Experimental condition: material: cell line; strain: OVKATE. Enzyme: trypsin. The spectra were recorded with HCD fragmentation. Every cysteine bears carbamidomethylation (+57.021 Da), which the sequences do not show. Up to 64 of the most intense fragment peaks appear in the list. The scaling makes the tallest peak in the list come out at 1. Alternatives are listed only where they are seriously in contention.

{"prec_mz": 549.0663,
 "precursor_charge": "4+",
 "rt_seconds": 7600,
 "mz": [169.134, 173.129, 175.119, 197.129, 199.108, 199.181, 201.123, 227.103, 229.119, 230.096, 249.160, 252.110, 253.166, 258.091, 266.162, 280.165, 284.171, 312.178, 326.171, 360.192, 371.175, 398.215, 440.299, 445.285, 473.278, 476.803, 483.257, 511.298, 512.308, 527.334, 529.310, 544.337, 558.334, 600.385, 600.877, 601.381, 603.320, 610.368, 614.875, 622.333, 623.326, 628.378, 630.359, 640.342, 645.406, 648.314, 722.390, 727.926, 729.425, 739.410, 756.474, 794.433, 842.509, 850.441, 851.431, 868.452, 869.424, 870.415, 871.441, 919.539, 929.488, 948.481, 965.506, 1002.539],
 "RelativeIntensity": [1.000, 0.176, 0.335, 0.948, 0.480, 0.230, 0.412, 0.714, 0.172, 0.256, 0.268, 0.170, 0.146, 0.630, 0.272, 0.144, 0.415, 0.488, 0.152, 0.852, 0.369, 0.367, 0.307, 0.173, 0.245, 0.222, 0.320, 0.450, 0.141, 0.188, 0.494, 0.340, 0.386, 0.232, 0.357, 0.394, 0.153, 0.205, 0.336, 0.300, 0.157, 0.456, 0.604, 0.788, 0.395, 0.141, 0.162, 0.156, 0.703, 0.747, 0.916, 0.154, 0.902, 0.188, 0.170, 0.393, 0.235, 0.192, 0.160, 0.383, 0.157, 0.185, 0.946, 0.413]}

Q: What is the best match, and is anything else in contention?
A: LRGISTKPVYIPEVELNHK (prob. 99%)

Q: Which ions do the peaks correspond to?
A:
253.17,b2-NH3+
266.16,y2-H2O+
284.17,y2+
326.17,internal-PEV
360.19,internal-PVY
398.22,y3+
440.30,b4+
473.28,internal-PVYI
476.80,b9++
483.26,y8++
511.30,y4+
527.33,b5+
558.33,b10++
600.39,a6+
610.37,b6-H2O+
614.88,b11++
622.33,y5-H2O+
628.38,b6+
640.34,y5+
722.39,y6-NH3+
727.93,b13++
739.41,y6+
756.47,b7+
850.44,y7-H2O+
851.43,y7-NH3+
868.45,y7+
948.48,y8-NH3+
965.51,y8+

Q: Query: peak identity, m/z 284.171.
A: The identity of the m/z 284.171 peak is y2+: the last 2 residues (HK), charge 1+.

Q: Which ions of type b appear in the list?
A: b4, b5, b6, b7, b9, b10, b11 and b13.